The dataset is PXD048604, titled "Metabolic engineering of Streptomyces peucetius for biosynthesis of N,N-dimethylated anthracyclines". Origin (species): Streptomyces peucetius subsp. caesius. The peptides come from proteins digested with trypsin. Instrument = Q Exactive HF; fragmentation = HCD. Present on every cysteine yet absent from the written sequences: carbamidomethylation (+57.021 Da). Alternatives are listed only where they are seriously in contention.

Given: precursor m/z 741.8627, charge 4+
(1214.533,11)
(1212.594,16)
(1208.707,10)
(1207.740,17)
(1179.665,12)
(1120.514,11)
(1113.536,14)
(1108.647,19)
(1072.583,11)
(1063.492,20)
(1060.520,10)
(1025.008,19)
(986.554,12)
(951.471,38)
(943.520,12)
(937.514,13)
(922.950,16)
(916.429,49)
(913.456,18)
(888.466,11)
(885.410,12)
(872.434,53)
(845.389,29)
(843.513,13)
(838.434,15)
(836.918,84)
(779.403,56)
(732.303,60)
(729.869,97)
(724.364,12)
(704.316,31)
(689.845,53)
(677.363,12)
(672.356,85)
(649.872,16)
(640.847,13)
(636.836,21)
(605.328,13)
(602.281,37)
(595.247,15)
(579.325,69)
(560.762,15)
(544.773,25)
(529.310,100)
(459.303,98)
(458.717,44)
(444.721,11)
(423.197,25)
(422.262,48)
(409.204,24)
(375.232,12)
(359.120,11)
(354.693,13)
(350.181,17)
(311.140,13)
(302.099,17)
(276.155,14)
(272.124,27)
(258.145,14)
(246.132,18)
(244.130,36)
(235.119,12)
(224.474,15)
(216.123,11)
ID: N(+0.98)GEGVHHIAFGTADVDADAQDIRDKGVR (0.98)
Share of listed intensity explained: 63% | Taxon: Streptomyces peucetius | Stretches of unproven order: N1-E3, V5-H6, A19-D21, I22-D24, K25-R28
Annotated peaks:
459.303  y4
729.869  y13 2+
672.356  y12 2+
836.918  y15 2+
579.325  y10 2+
732.303  b7
779.403  y14 2+
872.434  y16 2+
916.429  b9
422.262  y7 2+
458.717  b9 2+
951.471  y18 2+
602.281  b12-H2O 2+
244.130  int DK
704.316  b14 2+
845.389  b8
423.197  b8 2+
636.836  y11 2+
1063.492  b10
1025.008  y19 2+
302.099  b3
922.950  y17 2+
560.762  b11 2+
595.247  b6
843.513  y7
359.120  b4
1120.514  b11
1060.520  y20 2+